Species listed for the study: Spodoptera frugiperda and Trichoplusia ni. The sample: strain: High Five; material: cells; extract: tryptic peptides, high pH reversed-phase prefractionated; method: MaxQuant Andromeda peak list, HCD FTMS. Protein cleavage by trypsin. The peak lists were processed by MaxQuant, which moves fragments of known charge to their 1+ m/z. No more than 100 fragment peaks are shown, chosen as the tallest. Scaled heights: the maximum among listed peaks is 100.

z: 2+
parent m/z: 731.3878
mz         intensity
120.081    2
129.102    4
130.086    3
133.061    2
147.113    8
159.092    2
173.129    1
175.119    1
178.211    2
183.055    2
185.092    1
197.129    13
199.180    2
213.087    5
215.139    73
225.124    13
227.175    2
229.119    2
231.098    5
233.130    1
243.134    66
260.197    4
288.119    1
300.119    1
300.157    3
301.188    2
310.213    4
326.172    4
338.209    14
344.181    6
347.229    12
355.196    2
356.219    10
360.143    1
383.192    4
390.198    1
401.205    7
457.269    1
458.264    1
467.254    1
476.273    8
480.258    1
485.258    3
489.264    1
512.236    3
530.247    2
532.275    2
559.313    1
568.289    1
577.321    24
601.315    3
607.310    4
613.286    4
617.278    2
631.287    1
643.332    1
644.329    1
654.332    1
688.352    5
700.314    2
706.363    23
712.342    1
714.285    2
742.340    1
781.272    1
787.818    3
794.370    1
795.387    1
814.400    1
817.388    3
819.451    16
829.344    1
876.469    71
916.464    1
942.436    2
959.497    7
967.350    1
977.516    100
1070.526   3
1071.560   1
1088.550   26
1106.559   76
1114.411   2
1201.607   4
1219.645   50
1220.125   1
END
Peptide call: ELLETGLETESLK
Assignment confidence: near certain
Mods: none
Chemical formula: C63H108N14O25
Matched intensity: 86%
Backbone bonds with an ion: 11 of 12
Protein match: Tetratricopeptide repeat protein 27 (LOC113508758, A0A7E5X547)
Species: Trichoplusia ni
Neutral mass: 1460.761 Da
Order taken from the database: E1-L2
Explained peaks:
- 129.102: y1-H2O
- 130.086: y1-NH3
- 147.113: y1
- 199.180: int. LL-CO
- 213.087: int. ET-H2O
- 215.139: a2
- 225.124: b2-H2O
- 227.175: int. LL
- 231.098: int. ET
- 243.134: b2
- 260.197: y2
- 288.119: int. ETG
- 300.157: int. GLE
- 326.172: int. LET-H2O
- 338.209: b3-H2O
- 344.181: int. LET
- 347.229: y3
- 356.219: b3
- 360.143: int. ETE
- 401.205: int. LETG
- 457.269: a4
- 458.264: y4-H2O
- 467.254: b4-H2O
- 476.273: y4
- 480.258: y9-H2O++
- 485.258: b4
- 489.264: y9++
- 559.313: y5-H2O
- 577.321: y5
- 601.315: y11-H2O++
- 643.332: b6
- 688.352: y6-H2O
- 706.363: y6
- 819.451: y7
- 876.469: y8
- 977.516: y9
- 1088.550: y10-H2O
- 1106.559: y10
- 1219.645: y11